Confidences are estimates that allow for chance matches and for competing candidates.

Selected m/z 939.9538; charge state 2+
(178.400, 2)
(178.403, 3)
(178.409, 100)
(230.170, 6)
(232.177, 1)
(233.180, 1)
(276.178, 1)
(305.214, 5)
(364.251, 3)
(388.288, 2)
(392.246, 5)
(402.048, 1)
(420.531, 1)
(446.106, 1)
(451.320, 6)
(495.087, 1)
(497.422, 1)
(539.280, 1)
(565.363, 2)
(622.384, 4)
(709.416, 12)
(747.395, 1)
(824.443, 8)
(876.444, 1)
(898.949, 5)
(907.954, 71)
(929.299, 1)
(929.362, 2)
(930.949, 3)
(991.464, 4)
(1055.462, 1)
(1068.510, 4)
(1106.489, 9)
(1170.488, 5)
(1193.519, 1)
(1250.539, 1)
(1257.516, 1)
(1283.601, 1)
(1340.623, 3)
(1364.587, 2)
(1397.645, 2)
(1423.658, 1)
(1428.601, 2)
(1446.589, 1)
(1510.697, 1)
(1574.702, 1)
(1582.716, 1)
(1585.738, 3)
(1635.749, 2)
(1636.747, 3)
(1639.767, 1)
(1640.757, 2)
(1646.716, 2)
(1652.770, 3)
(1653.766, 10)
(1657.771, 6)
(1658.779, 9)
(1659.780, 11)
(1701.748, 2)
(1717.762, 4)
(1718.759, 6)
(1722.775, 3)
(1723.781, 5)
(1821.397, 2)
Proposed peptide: (tmtpro)-SM(ox)GSQEDDSGNK(tmtpro)
Probability: 99%
PTMs: a TMTpro tag on the N-terminus, oxidation on M2 and a TMTpro tag on K12; Elemental formula: C62[13C]14H125N17[15N]4O31S; Theoretical neutral mass: 1877.8922 Da; Explained intensity: 42%; Cleavages seen: 9 of 11; From protein: COP9 signalosome complex subunit 3 (COPS3, Q9UNS2); Protein's organism: Homo sapiens; Observed mass: 1877.893 Da; Stretches of unproven order: S4-Q5, E6-D7
Peak labels: 451.320 -> y1; 565.363 -> y2; 622.384 -> y3; 709.416 -> y4; 824.443 -> y5; 1068.510 -> y7; 1283.601 -> y9; 1340.623 -> y10; 392.246 -> b1; 539.280 -> b2; 1055.462 -> b7; 1170.488 -> b8; 1257.516 -> b9; 1423.658 -> y11-CH4SO; 747.395 -> b5-CH4SO; 991.464 -> b7-CH4SO; 1106.489 -> b8-CH4SO; 1193.519 -> b9-CH4SO; 1250.539 -> b10-CH4SO; 1364.587 -> b11-CH4SO; 364.251 -> a1; 907.954 -> prec-CH4SO^2+; 930.949 -> prec-H2O^2+; 305.214 -> whole tag

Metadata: The sample was prepared from Homo sapiens. Experimental condition: strain: HCT116; material: cell lysate; extract: soluble fraction after 48-58 °C heat gradient; multiplexed treatments: water control, O-acetyl-ADP-ribose, ADP-ribose, nicotinamide, NAD, AMP (1 mM each). Digested with trypsin. Peptides were fragmented with HCD and the spectra were recorded on Orbitrap Fusion Lumos.